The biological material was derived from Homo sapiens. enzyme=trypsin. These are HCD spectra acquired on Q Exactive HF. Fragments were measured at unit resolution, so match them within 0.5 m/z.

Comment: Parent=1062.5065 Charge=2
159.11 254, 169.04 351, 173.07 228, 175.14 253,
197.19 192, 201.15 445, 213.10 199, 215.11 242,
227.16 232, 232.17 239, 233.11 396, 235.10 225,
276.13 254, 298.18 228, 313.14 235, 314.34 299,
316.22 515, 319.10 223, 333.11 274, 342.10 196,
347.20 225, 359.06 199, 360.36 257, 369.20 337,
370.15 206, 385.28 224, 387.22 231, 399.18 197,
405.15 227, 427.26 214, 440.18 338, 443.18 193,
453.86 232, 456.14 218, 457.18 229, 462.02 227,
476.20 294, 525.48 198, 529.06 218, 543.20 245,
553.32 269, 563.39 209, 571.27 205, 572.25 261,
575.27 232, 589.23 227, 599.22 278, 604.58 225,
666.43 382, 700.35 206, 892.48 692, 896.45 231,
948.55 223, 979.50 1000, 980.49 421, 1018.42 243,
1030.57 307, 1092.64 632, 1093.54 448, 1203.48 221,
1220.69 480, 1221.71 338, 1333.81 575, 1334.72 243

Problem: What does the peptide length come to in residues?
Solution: Residues: 18.

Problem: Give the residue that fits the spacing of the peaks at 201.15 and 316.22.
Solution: That is a gap of 115.07, so it matches aspartate (D) (residue mass 115.03).

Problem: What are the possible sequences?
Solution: {"AEDC(cam)WELQISPELLAHGR": 0.99}

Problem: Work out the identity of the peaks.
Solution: 175.14 (y1); 232.17 (y2); 369.20 (y3); 440.18 (y4); 553.32 (y5); 666.43 (y6); 892.48 (y8); 979.50 (y9); 1092.64 (y10); 1220.69 (y11); 1333.81 (y12); 201.15 (b2); 316.22 (b3); 476.20 (b4); 215.11 (y2-NH3); 298.18 (b3-H2O); 173.07 (a2); 159.11 (imm(W)); 980.49 (y9 M+1); 1093.54 (y10 M+1); 1221.71 (y11 M+1); 1334.72 (y12 M+1)

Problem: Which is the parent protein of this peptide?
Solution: Kinesin-like protein KIF22 (KIF22, Q14807), residues 572 to 589.

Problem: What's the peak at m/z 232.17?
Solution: Identity of m/z 232.17: y2 - the last 2 residues (GR), charge 1+.

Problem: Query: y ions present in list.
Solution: y1, y2, y3, y4, y5, y6, y8, y9, y10, y11 and y12.